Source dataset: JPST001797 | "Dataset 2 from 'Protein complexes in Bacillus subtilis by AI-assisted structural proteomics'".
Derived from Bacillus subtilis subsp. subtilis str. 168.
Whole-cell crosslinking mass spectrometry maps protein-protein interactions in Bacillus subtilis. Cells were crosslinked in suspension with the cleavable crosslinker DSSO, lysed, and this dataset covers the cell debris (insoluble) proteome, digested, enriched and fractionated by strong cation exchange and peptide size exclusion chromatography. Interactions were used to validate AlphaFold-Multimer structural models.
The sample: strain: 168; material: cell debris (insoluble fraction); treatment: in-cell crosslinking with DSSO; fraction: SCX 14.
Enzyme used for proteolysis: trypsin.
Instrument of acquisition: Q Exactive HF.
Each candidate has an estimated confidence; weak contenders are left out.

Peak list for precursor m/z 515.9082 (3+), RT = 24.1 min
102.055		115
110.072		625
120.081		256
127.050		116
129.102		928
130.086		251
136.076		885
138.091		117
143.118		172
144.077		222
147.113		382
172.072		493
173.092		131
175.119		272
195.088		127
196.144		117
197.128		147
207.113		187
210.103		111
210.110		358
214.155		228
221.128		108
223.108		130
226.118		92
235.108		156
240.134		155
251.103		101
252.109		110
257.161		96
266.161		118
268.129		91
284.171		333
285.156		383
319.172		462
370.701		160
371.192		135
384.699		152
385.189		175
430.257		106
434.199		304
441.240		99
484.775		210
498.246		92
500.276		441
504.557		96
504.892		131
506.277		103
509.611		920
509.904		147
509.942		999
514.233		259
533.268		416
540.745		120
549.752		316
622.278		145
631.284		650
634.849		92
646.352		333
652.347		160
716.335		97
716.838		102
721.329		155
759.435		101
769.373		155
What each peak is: 147.113 is y1 +K | 284.171 is y2 +H | 514.233 is y8 2+ | 549.752 is y9 2+ +A | 631.284 is y10 2+ +Y | 716.335 is y12 2+ +GL | 172.072 is b2 +NG | 285.156 is b3 +L | 129.102 is y1-H2O | 130.086 is y1-NH3 | 266.161 is y2-H2O | 540.745 is y9-H2O 2+ | 622.278 is y10-H2O 2+ | 268.129 is b3-NH3 | 144.077 is a2 | 257.161 is a3 | 509.904 is precursor-H2O 3+ | 102.055 is imm(E) | 110.072 is imm(H) | 120.081 is imm(F) | 136.076 is imm(Y) | 716.838 is y12 2+ iso1
Interpretation: NGLYATFEHNDHK 99%
Monoisotopic mass: 1544.7008 Da | Mass error: +1.3 ppm | Matched intensity: 44% | Bonds covered: 7 of 12 | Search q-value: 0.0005 | Observed mass: 1544.703 Da | Order not shown by the fragments: T6-D11